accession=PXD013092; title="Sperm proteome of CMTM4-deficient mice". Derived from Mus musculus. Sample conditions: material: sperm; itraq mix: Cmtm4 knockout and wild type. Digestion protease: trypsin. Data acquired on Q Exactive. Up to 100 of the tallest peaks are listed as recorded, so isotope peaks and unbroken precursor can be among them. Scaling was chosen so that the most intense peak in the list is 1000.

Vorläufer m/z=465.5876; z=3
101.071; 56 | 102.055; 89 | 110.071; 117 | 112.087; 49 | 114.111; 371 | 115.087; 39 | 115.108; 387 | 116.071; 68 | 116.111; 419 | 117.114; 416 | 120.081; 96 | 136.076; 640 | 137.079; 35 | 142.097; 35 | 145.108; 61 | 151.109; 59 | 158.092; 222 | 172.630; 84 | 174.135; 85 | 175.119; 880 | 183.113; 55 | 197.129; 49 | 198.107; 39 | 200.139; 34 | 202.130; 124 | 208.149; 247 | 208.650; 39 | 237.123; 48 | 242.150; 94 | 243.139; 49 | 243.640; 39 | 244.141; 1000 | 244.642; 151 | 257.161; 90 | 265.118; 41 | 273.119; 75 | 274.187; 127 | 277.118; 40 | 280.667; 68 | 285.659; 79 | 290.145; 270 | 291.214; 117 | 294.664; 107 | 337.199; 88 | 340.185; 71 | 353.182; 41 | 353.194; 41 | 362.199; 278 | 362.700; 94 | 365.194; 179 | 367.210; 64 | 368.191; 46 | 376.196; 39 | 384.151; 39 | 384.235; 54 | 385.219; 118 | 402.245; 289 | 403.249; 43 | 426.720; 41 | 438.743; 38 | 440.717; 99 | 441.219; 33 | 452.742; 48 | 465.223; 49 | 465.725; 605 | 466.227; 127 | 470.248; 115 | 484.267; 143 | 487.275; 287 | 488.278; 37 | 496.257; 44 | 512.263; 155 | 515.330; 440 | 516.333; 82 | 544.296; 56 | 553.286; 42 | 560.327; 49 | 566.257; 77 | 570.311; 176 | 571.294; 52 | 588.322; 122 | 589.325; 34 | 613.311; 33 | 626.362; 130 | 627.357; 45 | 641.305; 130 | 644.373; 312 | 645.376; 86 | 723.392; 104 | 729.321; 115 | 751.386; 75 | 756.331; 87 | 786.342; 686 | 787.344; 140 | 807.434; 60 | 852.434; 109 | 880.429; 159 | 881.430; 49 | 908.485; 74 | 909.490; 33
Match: (+144.10)-RADTYELQVR
Conf.: confident, 99%
Modifications: an iTRAQ 4-plex tag on the N-terminus
Formula: C57[13C]3H99N18[15N]O19
Calculated mass: 1393.7436 Da
Bonds covered: 9 of 9
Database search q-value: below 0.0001
Source protein: Dolichyl-diphosphooligosaccharide--protein glycosyltransferase subunit MAGT1 (Magt1, Q9CQY5)
Position in protein: 150-159
Protein's organism: Mus musculus
Observed mass: 1393.741 Da
Annotated peaks: 101.071 = imm(Q), 102.055 = imm(E), 112.087 = imm(R-NH3), 114.111 = tag reporter, 115.108 = tag reporter, 116.111 = tag reporter, 117.114 = tag reporter, 136.076 = imm(Y), 137.079 = imm(Y) isotope, 145.108 = cleaved tag, 151.109 = b1++, 158.092 = y1-NH3, 175.119 = y1, 237.123 = internal TY-CO, 242.150 = internal LQ, 244.141 = b3++, 244.642 = b3++ isotope, 257.161 = y2-NH3, 265.118 = internal TY, 274.187 = y2, 285.659 = b4-H2O++, 294.664 = b4++, 376.196 = b5++, 384.235 = y3-H2O, 385.219 = y3-NH3, 402.245 = y3, 403.249 = y3 isotope, 440.717 = b6++, 441.219 = b6++ isotope, 470.248 = b3-NH3, 487.275 = b3, 488.278 = b3 isotope, 512.263 = y8++, 515.330 = y4, 516.333 = y4 isotope, 560.327 = a4, 570.311 = b4-H2O, 571.294 = b4-NH3, 588.322 = b4, 589.325 = b4 isotope, 626.362 = y5-H2O, 644.373 = y5, 645.376 = y5 isotope, 723.392 = a5, 751.386 = b5, 807.434 = y6, 852.434 = a6, 880.429 = b6, 881.430 = b6 isotope, 908.485 = y7, 909.490 = y7 isotope